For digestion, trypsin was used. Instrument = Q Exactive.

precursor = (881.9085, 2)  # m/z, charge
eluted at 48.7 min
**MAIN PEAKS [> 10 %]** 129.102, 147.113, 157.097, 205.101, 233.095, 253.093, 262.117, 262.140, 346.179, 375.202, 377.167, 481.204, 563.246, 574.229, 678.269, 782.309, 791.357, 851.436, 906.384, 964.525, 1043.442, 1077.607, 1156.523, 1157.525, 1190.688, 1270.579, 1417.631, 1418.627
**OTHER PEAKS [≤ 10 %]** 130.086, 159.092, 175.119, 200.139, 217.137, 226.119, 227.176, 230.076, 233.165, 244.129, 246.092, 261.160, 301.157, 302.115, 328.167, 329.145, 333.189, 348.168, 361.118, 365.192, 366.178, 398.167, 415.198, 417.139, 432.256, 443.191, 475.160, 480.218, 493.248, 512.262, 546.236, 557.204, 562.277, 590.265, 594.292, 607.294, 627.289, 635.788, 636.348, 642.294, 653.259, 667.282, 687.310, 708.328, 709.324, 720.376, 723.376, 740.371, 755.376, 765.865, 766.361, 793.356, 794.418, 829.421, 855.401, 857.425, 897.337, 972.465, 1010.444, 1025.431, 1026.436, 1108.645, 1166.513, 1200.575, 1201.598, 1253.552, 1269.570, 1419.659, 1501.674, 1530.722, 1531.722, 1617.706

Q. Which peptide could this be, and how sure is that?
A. TMLFNIHDLDWDDK
Reliability: 99%

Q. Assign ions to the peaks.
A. y1 147.113, y2 262.140, y3 377.167, y4 563.246, y5 678.269, y6 791.357, y7 906.384, y8 1043.442, y9 1156.523, y10 1270.579, y10++ 635.788, y11 1417.631, y11++ 709.324, y12 1530.722, y12++ 765.865, b2 233.095, b3 346.179, b4 493.248, b5 607.294, b6 720.376, b8 972.465, b10 1200.575, b12 1501.674, y1-H2O 129.102, y1-NH3 130.086, y2-H2O 244.129, y8-H2O 1025.431, y10-NH3 1253.552, b3-H2O 328.167, b5-NH3 590.265, a2 205.101, int LF-CO 233.165, int HD 253.093, int LF 261.160, int FN 262.117, int DW 302.115, int NIH 365.192, int IHD 366.178, int LFN 375.202, int LDW 415.198, int DWD 417.139, int NIHD 480.218, int HDLD 481.204, int FNIH 512.262, W immonium 159.092, y12++ isotope 766.361, y9 isotope 1157.525, y11 isotope 1418.627, y12 isotope 1531.722
Probable second peptide in the scan: MNDNVLLIGASGFVGTR/2 at m/z 882.46, with y1 175.119, b2 246.092, y3 333.189, b3 361.118, y4 432.256, b4 475.160, b5 574.229, y6 636.348, b6 687.310, y7 723.376, y8 794.418, y9 851.436, y10 964.525, y11 1077.607, y12 1190.688